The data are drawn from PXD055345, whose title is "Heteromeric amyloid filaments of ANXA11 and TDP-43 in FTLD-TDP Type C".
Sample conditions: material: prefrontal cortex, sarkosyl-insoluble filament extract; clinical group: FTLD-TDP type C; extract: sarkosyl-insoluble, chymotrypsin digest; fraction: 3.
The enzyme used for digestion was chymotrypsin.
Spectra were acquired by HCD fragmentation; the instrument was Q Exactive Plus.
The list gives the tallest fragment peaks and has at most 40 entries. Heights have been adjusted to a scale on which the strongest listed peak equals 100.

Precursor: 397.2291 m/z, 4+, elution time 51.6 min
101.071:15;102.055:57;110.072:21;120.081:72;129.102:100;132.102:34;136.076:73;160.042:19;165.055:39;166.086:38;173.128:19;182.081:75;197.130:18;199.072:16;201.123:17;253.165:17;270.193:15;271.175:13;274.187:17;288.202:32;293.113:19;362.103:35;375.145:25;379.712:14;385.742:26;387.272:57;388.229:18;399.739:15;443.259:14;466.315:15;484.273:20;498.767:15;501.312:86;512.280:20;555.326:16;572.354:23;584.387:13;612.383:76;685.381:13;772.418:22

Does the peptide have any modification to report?
None.

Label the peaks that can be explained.
- 102.055: immonium E
- 132.102: y1+
- 270.193: y2-H2O+
- 271.175: y2-NH3+
- 288.202: y2+
- 387.272: y3+
- 399.739: b7++
- 443.259: b8++
- 498.767: b9-H2O++
- 501.312: y4+
- 555.326: y5-NH3+
- 572.354: y5+
- 685.381: b6+

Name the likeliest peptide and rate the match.
KIKGEELSEANVRL (prob. 99%)

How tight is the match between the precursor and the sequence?
Compared with the calculated m/z (397.2282), the error amounts to +2.4 ppm.